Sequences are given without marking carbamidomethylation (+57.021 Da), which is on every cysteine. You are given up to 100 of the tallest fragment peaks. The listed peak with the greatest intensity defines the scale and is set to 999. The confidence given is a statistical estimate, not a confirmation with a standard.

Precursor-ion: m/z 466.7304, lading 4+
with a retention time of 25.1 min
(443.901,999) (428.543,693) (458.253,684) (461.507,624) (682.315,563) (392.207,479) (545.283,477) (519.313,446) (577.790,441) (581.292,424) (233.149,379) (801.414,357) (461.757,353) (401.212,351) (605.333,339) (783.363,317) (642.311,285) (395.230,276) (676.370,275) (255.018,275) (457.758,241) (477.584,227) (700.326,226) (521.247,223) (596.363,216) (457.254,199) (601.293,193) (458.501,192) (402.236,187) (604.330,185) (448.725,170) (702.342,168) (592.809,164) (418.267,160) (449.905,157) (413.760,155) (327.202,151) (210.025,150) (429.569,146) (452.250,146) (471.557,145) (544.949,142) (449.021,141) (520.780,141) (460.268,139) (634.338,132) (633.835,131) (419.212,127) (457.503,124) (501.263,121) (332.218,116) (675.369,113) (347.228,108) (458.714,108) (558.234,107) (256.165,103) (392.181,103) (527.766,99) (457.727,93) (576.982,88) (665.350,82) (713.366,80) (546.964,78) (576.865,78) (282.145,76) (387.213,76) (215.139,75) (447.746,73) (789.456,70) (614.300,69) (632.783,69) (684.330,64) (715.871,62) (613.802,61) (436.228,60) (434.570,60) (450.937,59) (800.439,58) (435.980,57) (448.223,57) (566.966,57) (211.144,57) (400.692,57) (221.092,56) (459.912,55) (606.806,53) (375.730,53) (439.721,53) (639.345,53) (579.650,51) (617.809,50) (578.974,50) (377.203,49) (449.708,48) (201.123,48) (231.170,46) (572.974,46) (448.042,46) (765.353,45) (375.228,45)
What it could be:
- VACRRPDADLEEAKAY: 80%
Measured neutral mass: 1862.892 Da
Assigned peaks: 428.54 -> b(11)+++ | 577.79 -> b(10)++ | 581.29 -> y(5) | 642.31 -> b(11)++ | 521.25 -> b(9)++ | 452.25 -> y(4) | 471.56 -> b(12)+++ | 419.21 -> b(7)-H2O++ | 282.15 -> y(5)-H2O++

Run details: Organism: Chlamydomonas reinhardtii. Recorded for this sample: run type: fraction series; strain: UTEX 90; material: whole-cell native extract; treatment: DSSO crosslinking (0.5 mM, 1 hour); extract: size exclusion chromatography fraction of native extract; fraction: SEC fraction 13. Peptides were generated by digestion with chymotrypsin. Note that the data were acquired on Orbitrap Fusion Lumos with CID fragmentation.